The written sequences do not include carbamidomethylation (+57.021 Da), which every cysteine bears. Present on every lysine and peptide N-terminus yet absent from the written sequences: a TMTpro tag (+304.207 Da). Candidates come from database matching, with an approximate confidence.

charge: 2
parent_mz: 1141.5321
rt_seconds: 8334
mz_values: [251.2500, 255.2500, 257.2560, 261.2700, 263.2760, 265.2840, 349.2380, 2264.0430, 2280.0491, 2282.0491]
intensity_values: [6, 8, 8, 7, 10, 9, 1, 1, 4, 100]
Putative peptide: FWTFETGCTVCDEGLR
Estimated probability: 0.60
Alternative assignments: none found
Ions assigned: 2282.05 = prec

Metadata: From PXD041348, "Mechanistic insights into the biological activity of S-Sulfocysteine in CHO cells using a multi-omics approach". Species: Cricetulus griseus. Experimental condition: run type: fraction series; strain: CHO-K1 GS; material: cells; extract: tryptic peptides, high pH reversed-phase fraction; fraction: fraction 3. The peptides come from proteins digested with trypsin. The measurements were made on timsTOF Pro.